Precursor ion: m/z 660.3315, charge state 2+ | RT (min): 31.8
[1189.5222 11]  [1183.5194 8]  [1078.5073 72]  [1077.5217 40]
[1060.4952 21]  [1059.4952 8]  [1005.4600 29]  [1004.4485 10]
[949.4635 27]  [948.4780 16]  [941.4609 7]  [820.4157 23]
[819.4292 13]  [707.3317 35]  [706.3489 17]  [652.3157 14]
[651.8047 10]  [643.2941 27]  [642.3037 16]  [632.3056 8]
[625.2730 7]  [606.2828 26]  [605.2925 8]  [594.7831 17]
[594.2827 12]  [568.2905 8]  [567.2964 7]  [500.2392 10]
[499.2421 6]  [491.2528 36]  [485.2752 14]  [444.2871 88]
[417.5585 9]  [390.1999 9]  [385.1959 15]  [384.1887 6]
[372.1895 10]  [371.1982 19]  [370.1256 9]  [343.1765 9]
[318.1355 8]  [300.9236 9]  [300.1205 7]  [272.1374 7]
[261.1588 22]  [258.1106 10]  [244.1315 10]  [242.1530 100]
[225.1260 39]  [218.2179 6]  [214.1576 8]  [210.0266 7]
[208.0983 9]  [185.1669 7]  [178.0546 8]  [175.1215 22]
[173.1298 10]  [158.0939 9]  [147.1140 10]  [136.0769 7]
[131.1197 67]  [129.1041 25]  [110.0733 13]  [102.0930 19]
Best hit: LQEELTN(+0.98)TENK (prob. 98%)
Modified residues: deamidation on N7
Calculated mass: 1318.6252 Da
Backbone bonds with an ion: 9 of 10
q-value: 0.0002
Observed mass: 1318.648 Da
Annotated peaks:
* 147.1140 = y1
* 261.1588 = y2
* 390.1999 = y3
* 491.2528 = y4
* 606.2828 = y5
* 707.3317 = y6
* 820.4157 = y7
* 949.4635 = y8
* 1078.5073 = y9
* 242.1530 = b2
* 371.1982 = b3
* 500.2392 = b4
* 1059.4952 = b9
* 129.1041 = y1-H2O
* 244.1315 = y2-NH3
* 372.1895 = y3-H2O
* 1060.4952 = y9-H2O
* 1189.5222 = y10-NH3
* 594.7831 = y10-H2O++
* 225.1260 = b2-NH3
* 214.1576 = a2
* 651.8047 = parent-NH3++
* 258.1106 = int(QE)
* 300.1205 = int(TN(+0.98)T-H2O)
* 318.1355 = int(TN(+0.98)T)

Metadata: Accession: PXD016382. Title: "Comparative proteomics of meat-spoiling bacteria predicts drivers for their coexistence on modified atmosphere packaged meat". Recorded for this sample: material: bacterial cells; medium: meat simulation medium; time: exponential growth phase. The digest was prepared with trypsin. Recorded with HCD fragmentation (instrument: Q Exactive HF-X).